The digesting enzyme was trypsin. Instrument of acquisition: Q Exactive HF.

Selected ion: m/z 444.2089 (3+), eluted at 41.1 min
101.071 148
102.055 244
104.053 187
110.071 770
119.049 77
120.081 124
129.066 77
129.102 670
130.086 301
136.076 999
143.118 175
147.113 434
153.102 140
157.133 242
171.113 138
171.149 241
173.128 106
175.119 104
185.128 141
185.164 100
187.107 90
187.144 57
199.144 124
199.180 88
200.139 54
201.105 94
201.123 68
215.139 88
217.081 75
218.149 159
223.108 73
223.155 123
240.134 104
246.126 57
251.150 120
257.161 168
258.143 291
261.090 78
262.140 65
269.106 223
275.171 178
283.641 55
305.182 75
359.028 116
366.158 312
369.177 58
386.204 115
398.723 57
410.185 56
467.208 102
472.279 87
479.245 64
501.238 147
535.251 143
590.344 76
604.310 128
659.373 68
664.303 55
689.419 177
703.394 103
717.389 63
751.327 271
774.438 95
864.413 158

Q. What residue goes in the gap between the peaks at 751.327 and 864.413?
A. The gap equals 113.086 and corresponds to leucine or isoleucine (L/I), which has a residue mass of 113.084.

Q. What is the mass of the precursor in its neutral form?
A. 1329.605 Da. Working: subtract the proton mass 1.00728 from the m/z, then multiply by 3.

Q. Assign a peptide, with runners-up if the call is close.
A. TPMHISEMEQK, very strong

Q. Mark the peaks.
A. immonium Q at 101.071 | immonium E at 102.055 | immonium M at 104.053 | immonium H at 110.071 | y1-H2O+ at 129.102 | y1-NH3+ at 130.086 | y1+ at 147.113 | a2+ at 171.113 | y2-H2O+ at 257.161 | y2-NH3+ at 258.143 | y2+ at 275.171 | int. PMH at 366.158 | y3-H2O+ at 386.204 | b4+ at 467.208 | int. PMHI at 479.245 | y8++ at 501.238 | y4+ at 535.251 | y6+ at 751.327 | y7+ at 864.413

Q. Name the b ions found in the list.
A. b4.

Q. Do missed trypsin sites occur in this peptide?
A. Missed cleavages: none.

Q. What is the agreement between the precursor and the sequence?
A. Theoretical m/z = 444.2092, thus error = -0.6 ppm.